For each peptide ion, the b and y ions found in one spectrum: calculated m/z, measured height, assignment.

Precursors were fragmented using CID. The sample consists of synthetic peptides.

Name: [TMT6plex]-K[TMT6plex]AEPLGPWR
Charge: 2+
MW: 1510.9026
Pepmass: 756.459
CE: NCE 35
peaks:
361.198, 2 [y2];
458.251, 4 [y3];
463.248, 4 [y8++];
499.326, 2 [b5++];
515.273, 11 [y4];
527.837, 4 [b6++];
576.363, 5 [b7++];
587.428, 25 [b1];
628.357, 3 [y5];
658.465, 13 [b2];
669.403, 21 [b8++];
725.409, 100 [y6];
787.508, 76 [b3];
854.452, 7 [y7];
925.489, 14 [y8];
997.645, 8 [b5];
1054.666, 9 [b6];
1151.719, 2 [b7];
1337.798, 15 [b8]
END

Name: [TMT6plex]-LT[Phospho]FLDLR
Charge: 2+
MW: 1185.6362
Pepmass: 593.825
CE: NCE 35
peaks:
175.119, 3 [y1];
288.203, 100 [y2];
343.254, 2 [b1];
403.230, 2 [y3];
516.314, 2 [y4];
524.268, 7 [b2];
663.382, 27 [y5];
671.337, 2 [b3];
784.421, 5 [b4];
899.448, 91 [b5];
1012.532, 2 [b6]
END

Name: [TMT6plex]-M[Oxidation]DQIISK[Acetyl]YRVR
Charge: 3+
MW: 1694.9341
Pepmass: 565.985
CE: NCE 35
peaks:
175.119, 7 [y1];
274.187, 4 [y2];
297.180, 2 [y4++];
377.206, 4 [b1];
382.232, 2 [y5++];
425.748, 5 [y6++];
430.288, 2 [y3];
482.290, 7 [y7++];
492.233, 22 [b2];
538.832, 25 [y8++];
552.302, 6 [b7++];
593.352, 6 [y4];
602.862, 100 [y9++];
620.291, 12 [b3];
660.375, 12 [y10++];
711.884, 9 [b9++];
733.375, 21 [b4];
761.418, 29 [b10++];
763.457, 2 [y5];
846.459, 4 [b5];
850.489, 5 [y6];
933.491, 2 [b6]
END

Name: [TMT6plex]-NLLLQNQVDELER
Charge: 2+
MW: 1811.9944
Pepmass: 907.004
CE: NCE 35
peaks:
304.162, 2 [y2];
344.213, 49 [b1];
417.246, 17 [y3];
457.297, 62 [b2];
546.288, 100 [y4];
570.381, 94 [b3];
661.315, 21 [y5];
683.465, 63 [b4];
735.402, 1 [y12++];
760.384, 21 [y6];
811.524, 60 [b5];
888.442, 13 [y7];
925.567, 16 [b6];
1002.485, 46 [y8];
1053.625, 32 [b7];
1130.544, 43 [y9];
1152.694, 24 [b8];
1243.628, 86 [y10];
1267.721, 88 [b9];
1356.712, 43 [y11];
1396.763, 18 [b10];
1469.796, 23 [y12];
1509.847, 7 [b11];
1638.890, 22 [b12]
END

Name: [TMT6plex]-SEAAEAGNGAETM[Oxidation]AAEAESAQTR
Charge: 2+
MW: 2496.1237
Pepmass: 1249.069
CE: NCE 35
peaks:
446.245, 33 [b2];
517.282, 17 [b3];
562.294, 33 [y5];
588.319, 33 [b4];
691.337, 17 [y6];
717.362, 100 [b5];
762.374, 67 [y7];
788.399, 50 [b6];
891.417, 50 [y8];
959.463, 33 [b8];
962.454, 33 [y9];
1016.485, 33 [b9];
1033.491, 33 [y10];
1087.522, 33 [b10];
1281.574, 33 [y12];
1317.612, 33 [b12];
1538.675, 17 [y15];
1709.740, 33 [y17];
1780.777, 33 [y18];
1935.844, 17 [b18]
END

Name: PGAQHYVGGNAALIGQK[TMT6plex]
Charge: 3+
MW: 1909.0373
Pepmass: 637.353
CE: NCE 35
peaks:
337.724, 3 [y4++];
354.177, 1 [b4];
376.276, 23 [y1];
377.188, 5 [b7++];
394.266, 3 [y5++];
429.784, 2 [y6++];
491.236, 4 [b5];
504.334, 25 [y2];
526.749, 7 [b11++];
561.356, 91 [y3];
562.268, 64 [b12++];
579.346, 3 [y10++];
618.810, 100 [b13++];
628.880, 15 [y11++];
654.299, 3 [b6];
674.440, 27 [y4];
675.352, 72 [b14++];
703.862, 26 [b15++];
710.411, 2 [y12++];
753.368, 8 [b7];
767.892, 12 [b16++];
787.524, 7 [y5];
810.389, 2 [b8];
842.970, 1 [y14++];
858.561, 4 [y6];
878.489, 8 [y15++];
981.454, 1 [b10];
1052.491, 1 [b11];
1123.528, 2 [b12];
1236.612, 3 [b13]
END

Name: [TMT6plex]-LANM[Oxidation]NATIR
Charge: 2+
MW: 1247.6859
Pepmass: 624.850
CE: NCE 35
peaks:
175.119, 3 [y1];
230.648, 57 [y4++];
287.669, 3 [y5++];
288.203, 8 [y2];
343.254, 74 [b1];
389.251, 5 [y3];
414.291, 33 [b2];
418.208, 8 [y7++];
460.288, 26 [y4];
528.334, 34 [b3];
574.331, 14 [y5];
675.370, 14 [b4];
721.366, 5 [y6];
789.413, 11 [b5];
835.409, 34 [y7];
860.450, 25 [b6];
906.446, 100 [y8];
961.497, 37 [b7];
1074.582, 53 [b8]
END

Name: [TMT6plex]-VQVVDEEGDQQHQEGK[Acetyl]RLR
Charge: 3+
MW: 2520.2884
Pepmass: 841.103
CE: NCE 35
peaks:
288.203, 2 [y2];
329.239, 7 [b1];
336.219, 2 [y5++];
400.741, 4 [y6++];
457.297, 9 [b2];
533.299, 6 [y8++];
556.366, 9 [b3];
597.329, 3 [y9++];
614.410, 2 [y4];
655.434, 12 [b4];
661.358, 100 [y10++];
671.431, 15 [y5];
718.871, 4 [y11++];
747.382, 32 [y12++];
770.461, 44 [b5];
797.389, 12 [b12++];
800.474, 7 [y6];
811.903, 19 [y13++];
861.418, 4 [b13++];
876.425, 59 [y14++];
899.504, 11 [b6];
925.940, 15 [b14++];
928.532, 1 [y7];
933.938, 4 [y15++];
954.450, 1 [b15++];
983.472, 10 [y16++];
1028.546, 14 [b7];
1033.006, 4 [y17++];
1039.503, 3 [b16++];
1065.591, 2 [y8];
1085.568, 3 [b8];
1097.036, 15 [y18++];
1117.554, 6 [b17++];
1174.096, 8 [b18++];
1193.650, 1 [y9];
1200.595, 38 [b9];
1321.708, 3 [y10];
1328.653, 1 [b10];
1436.735, 2 [y11];
1456.712, 3 [b11];
1493.757, 1 [y12]
END

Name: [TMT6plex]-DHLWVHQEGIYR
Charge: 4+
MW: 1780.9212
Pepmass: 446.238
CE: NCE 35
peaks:
175.119, 9 [y1];
241.632, 13 [b2++];
254.648, 2 [y4++];
298.174, 11 [b3++];
301.487, 2 [y7+++];
319.169, 2 [y5++];
338.182, 29 [y2];
339.854, 6 [b6+++];
345.197, 48 [b1];
382.540, 23 [b7+++];
383.198, 41 [y6++];
391.213, 16 [b4++];
396.537, 8 [y9+++];
425.554, 82 [b8+++];
434.231, 58 [y10+++];
440.748, 10 [b5++];
451.266, 15 [y3];
479.918, 14 [y11+++];
482.256, 82 [b2];
501.262, 61 [y8++];
508.288, 58 [y4];
509.277, 89 [b6++];
536.610, 10 [b11+++];
573.306, 6 [b7++];
594.301, 100 [y9++];
595.340, 27 [b3];
637.330, 27 [y5];
650.844, 22 [y10++];
666.338, 7 [b9++];
722.880, 3 [b10++];
765.389, 10 [y6];
781.419, 5 [b4];
880.488, 19 [b5];
902.448, 4 [y7]
END

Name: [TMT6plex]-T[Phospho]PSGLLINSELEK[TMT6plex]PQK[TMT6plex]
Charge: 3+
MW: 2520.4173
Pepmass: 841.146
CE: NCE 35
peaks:
376.276, 5 [y1];
411.184, 11 [b1];
479.826, 8 [y4++];
544.347, 4 [y5++];
600.889, 4 [y6++];
601.387, 18 [y3];
708.927, 3 [y8++];
765.375, 3 [b5];
765.948, 5 [y9++];
822.490, 7 [y10++];
878.459, 4 [b6];
879.032, 4 [y11++];
935.574, 2 [y12++];
958.645, 3 [y4];
961.026, 10 [b13++];
964.085, 6 [y13++];
991.543, 2 [b7];
1007.601, 2 [y14++];
1009.552, 1 [b14++];
1056.127, 100 [y15++];
1073.582, 2 [b15++];
1087.688, 2 [y5];
1200.772, 1 [y6];
1530.889, 1 [y9]
END

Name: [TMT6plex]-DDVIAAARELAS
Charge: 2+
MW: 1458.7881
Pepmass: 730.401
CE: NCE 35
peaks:
345.197, 24 [b1];
460.224, 100 [b2];
521.298, 27 [b8++];
558.306, 4 [y11++];
559.292, 37 [b3];
575.315, 5 [y5];
585.819, 26 [b9++];
642.361, 37 [b10++];
646.352, 10 [y6];
672.377, 39 [b4];
677.880, 64 [b11++];
717.389, 11 [y7];
743.414, 31 [b5];
788.426, 30 [y8];
814.451, 32 [b6];
885.488, 17 [b7];
901.510, 35 [y9];
1000.579, 77 [y10];
1115.605, 25 [y11];
1170.632, 1 [b9];
1283.716, 1 [b10]
END

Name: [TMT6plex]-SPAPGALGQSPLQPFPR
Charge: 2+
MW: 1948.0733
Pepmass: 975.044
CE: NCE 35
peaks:
317.202, 23 [b1];
414.255, 3 [b2];
419.240, 1 [y3];
471.264, 1 [y8++];
485.292, 46 [b3];
516.293, 44 [y4];
582.345, 2 [b4];
639.366, 8 [b5];
644.352, 8 [y5];
655.864, 1 [y12++];
684.375, 2 [y13++];
710.403, 25 [b6];
732.902, 41 [y14++];
757.436, 8 [y6];
768.420, 2 [y15++];
816.946, 17 [y16++];
823.488, 25 [b7];
854.488, 45 [y7];
880.509, 8 [b8];
941.520, 37 [y8];
1008.568, 18 [b9];
1069.579, 10 [y9];
1095.600, 21 [b10];
1126.600, 58 [y10];
1192.652, 1 [b11];
1239.684, 29 [y11];
1305.736, 11 [b12];
1310.722, 9 [y12];
1367.743, 10 [y13];
1433.795, 32 [b13];
1464.796, 100 [y14];
1535.833, 9 [y15];
1632.886, 99 [y16];
1677.916, 7 [b15];
1774.969, 5 [b16]
END

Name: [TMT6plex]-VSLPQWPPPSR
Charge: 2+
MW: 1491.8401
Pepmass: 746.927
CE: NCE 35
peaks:
329.239, 19 [b1];
359.204, 3 [y3];
416.271, 38 [b2];
456.257, 11 [y4];
529.355, 42 [b3];
553.309, 62 [y5];
582.812, 1 [y10++];
626.407, 4 [b4];
739.389, 7 [y6];
754.466, 20 [b5];
867.447, 2 [y7];
940.545, 56 [b6];
964.500, 100 [y8];
1037.598, 4 [b7];
1077.584, 11 [y9];
1134.651, 2 [b8];
1164.616, 50 [y10];
1318.736, 3 [b10]
END

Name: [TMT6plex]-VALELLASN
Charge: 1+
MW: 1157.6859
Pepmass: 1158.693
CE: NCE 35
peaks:
329.239, 1 [b1];
400.276, 5 [b2];
513.360, 8 [b3];
642.402, 36 [b4];
755.486, 63 [b5];
868.570, 92 [b6];
939.608, 100 [b7];
1026.640, 45 [b8]
END